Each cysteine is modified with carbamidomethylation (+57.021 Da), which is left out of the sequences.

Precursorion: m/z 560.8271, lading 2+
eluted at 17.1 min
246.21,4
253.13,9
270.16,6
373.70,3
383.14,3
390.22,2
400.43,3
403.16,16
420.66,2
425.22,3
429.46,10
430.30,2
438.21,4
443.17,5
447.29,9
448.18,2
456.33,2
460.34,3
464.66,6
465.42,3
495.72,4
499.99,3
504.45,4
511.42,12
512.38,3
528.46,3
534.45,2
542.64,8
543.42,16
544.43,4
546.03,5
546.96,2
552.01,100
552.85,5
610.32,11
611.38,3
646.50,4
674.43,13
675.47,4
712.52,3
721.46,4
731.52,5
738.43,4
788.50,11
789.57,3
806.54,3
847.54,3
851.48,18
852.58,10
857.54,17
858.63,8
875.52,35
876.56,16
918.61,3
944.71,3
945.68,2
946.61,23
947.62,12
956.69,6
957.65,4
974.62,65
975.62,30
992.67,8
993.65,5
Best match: LRIQYGGSVK
P(correct): 99%
Theoretical neutral mass: 1119.6400 Da
Mass error: -0.4 ppm
Matched intensity: 72%
Neutral mass: 1119.640 Da
Order not shown by the fragments: L1-R2
Matched peaks: y2 246.21, b2-NH3 253.13, b2 270.16, y4 390.22, y5 447.29, y5 isotope 448.18, b4 511.42, b4 isotope 512.38, parent-H2O 2+ 552.01, y6 610.32, y6 isotope 611.38, b5 674.43, b5 isotope 675.47, y7-NH3 721.46, b6 731.52, y7 738.43, b7 788.50, b7 isotope 789.57, a8 847.54, y8 851.48, y8 isotope 852.58, b8-H2O 857.54, b8-H2O isotope 858.63, b8 875.52, b8 isotope 876.56, a9 946.61, b9 974.62, b9 isotope 975.62

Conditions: Sample organism: Bacillus subtilis subsp. subtilis str. 168. Recorded for this sample: strain: 168 trp+; material: cells (intracellular proteins); extract: Lys-C digest; method: LTQ Orbitrap Elite, CID. Method used for fragmentation: CID. The fragment scans are low resolution (about ±0.5 m/z).